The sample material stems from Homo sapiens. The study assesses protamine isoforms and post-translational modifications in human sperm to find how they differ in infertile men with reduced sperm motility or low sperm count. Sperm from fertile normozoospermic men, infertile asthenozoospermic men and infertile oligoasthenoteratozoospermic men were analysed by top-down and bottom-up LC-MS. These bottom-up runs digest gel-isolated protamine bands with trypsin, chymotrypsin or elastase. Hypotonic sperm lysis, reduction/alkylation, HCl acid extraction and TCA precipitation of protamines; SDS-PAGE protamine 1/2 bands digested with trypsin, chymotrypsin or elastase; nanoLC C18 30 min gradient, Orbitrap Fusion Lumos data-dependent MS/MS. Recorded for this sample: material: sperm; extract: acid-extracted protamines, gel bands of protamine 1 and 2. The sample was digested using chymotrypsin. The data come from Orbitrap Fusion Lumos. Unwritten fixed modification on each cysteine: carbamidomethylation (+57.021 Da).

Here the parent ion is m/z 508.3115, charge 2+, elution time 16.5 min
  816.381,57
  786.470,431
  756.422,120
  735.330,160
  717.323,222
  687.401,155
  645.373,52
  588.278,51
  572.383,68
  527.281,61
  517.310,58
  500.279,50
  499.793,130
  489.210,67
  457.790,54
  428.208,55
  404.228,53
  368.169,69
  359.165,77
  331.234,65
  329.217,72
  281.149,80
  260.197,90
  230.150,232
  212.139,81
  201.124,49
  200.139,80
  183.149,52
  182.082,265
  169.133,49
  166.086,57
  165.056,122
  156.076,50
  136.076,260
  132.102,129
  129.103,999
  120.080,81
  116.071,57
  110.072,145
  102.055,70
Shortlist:
  TKVDLQAKL (prob. 0.99)
Chemical formula: C45H82N12O14; Bonds covered: 7 of 8; Specificity: one end was not made by the enzyme; Residues the ladder does not order: L5-Q6
Annotated peaks: 132.102 y1, 212.139 b2-H2O, 230.150 b2, 260.197 y2, 329.217 b3, 331.234 y3, 457.790 y8++, 499.793 p-NH3++, 572.383 y5, 687.401 y6, 756.422 b7, 786.470 y7